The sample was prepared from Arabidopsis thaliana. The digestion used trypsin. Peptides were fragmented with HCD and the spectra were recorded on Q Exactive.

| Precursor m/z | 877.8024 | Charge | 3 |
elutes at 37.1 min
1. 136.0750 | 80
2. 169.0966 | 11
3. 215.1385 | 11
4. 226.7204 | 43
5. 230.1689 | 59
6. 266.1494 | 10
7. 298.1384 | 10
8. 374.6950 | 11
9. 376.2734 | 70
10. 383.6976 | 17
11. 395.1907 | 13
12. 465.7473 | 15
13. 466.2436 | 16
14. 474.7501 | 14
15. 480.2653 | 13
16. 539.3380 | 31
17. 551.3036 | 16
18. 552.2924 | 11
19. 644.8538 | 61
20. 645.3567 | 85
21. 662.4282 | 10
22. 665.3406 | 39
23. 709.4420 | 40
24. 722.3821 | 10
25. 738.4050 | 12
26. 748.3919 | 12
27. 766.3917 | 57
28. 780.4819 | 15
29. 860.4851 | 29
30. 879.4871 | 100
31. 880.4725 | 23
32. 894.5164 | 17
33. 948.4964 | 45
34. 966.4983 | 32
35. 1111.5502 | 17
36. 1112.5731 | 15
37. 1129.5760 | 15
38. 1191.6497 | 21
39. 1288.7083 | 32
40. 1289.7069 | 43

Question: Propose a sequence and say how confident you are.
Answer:
* (+229.16)-SYANTISYLTPPAENAGLYK(+229.16), probability 99%

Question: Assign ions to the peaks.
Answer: 376.2734 = y1, 539.3380 = y2, 709.4420 = y4, 780.4819 = y5, 894.5164 = y6, 1191.6497 = y9, 1288.7083 = y10, 644.8538 = y10 2+, 480.2653 = b2, 551.3036 = b3, 665.3406 = b4, 766.3917 = b5, 879.4871 = b6, 966.4983 = b7, 1129.5760 = b8, 748.3919 = b5-H2O, 948.4964 = b7-H2O, 1111.5502 = b8-H2O, 1112.5731 = b8-NH3, 738.4050 = a5, 169.0966 = int PA, 215.1385 = int TI, 266.1494 = int PPA, 298.1384 = int PAE, 395.1907 = int PPAE, 136.0750 = imm. Y, 230.1689 = tag ion, 645.3567 = y10 2+ isotope, 1289.7069 = y10 isotope

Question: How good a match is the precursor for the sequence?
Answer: Calculated m/z 877.8072 implies an error of -5.5 ppm.

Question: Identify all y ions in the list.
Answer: y1, y2, y4, y5, y6, y9 and y10.

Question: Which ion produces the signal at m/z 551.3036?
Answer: The m/z 551.3036 peak is b3, meaning the first 3 residues (SYA), charge 1+.